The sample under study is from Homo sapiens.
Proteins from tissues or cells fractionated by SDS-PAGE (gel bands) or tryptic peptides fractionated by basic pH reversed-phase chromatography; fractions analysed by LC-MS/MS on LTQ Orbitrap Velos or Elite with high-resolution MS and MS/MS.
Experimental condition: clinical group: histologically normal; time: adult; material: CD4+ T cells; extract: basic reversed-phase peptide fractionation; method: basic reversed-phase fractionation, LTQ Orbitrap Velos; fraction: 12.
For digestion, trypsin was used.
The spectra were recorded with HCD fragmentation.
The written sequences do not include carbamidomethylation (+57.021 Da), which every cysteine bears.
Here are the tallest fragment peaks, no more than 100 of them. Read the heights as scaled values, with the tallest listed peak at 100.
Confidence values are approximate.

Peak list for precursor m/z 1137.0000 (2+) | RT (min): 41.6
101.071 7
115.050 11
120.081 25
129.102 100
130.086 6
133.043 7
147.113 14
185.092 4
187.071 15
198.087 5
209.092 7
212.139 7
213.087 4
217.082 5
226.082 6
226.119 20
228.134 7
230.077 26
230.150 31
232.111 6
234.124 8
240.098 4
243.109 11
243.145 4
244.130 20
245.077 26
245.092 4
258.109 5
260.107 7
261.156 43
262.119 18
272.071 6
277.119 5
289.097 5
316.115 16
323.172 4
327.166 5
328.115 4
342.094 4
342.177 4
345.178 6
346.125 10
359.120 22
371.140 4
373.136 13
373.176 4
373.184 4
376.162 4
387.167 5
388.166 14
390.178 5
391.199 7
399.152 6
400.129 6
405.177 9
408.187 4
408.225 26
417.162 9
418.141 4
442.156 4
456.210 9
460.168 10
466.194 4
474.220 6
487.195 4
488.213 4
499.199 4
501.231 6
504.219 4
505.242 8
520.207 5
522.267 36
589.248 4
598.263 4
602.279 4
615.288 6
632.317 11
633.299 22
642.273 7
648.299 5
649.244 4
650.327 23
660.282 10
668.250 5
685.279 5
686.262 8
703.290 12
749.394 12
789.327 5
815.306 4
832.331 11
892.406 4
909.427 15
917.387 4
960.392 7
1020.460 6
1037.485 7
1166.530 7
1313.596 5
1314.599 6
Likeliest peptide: [Carbamyl]-ADETKDEQFEQCVQNFNK
Confidence in the match: 99%
PTMs: carbamylation on the N-terminus
Precursor error: +6.7 ppm
Explained intensity: 79%
Protein: Myc box-dependent-interacting protein 1 (BIN1, O00499)
Protein positions: 36-53
Order taken from the database: K5-D6
Peaks accounted for: 147.113 [y_1 +K]; 261.156 [y_2 +N]; 408.225 [y_3 +F]; 522.267 [y_4 +N]; 650.327 [y_5 +Q]; 749.394 [y_6 +V]; 909.427 [y_7 +C]; 1037.485 [y_8 +Q]; 1166.530 [y_9 +E]; 1313.596 [y_10 +F]; 115.050 [b_1 +[Carbamyl]-A]; 230.077 [b_2 +D]; 359.120 [b_3 +E]; 460.168 [b_4 +T]; 703.290 [b_6 +KD]; 832.331 [b_7 +E]; 960.392 [b_8 +Q]; 129.102 [y_1-H2O]; 130.086 [y_1-NH3]; 243.145 [y_2-H2O]; 244.130 [y_2-NH3]; 391.199 [y_3-NH3]; 505.242 [y_4-NH3]; 633.299 [y_5-NH3]; 892.406 [y_7-NH3]; 1020.460 [y_8-NH3]; 648.299 [y_10-H2O++]; 442.156 [b_4-H2O]; 685.279 [b_6-H2O]; 686.262 [b_6-NH3]; 815.306 [b_7-NH3]; 212.139 [internal-TK-H2O]; 217.082 [internal-DE-CO]; 228.134 [internal-VQ]; 230.150 [internal-TK]; 232.111 [internal-CV-CO]; 234.124 [internal-NF-CO]; 240.098 [internal-EQ-H2O]; 243.109 [internal-QN]; 245.077 [internal-DE]; 258.109 [internal-EQ]; 260.107 [internal-CV]; 262.119 [internal-NF]; 277.119 [internal-FE]; 289.097 [internal-QC]; 327.166 [internal-TKD-H2O]; 328.115 [internal-DET-H2O]; 342.177 [internal-VQN]; 345.178 [internal-TKD]; 346.125 [internal-DET]; 373.136 [internal-DEQ]; 376.162 [internal-NFN]; 387.167 [internal-EQF-H2O]; 388.166 [internal-QCV]; 390.178 [internal-QNF]; 400.129 [internal-EQC-H2O]; 405.177 [internal-EQF]; 418.141 [internal-EQC]; 474.220 [internal-DETK]; 501.231 [internal-KDEQ]; 504.219 [internal-QNFN]; 520.207 [internal-DEQF]; 101.071 [Imm-Q]; 120.081 [Imm-F]; 133.043 [Imm-C(cam)]; 1314.599 [y_10 13C]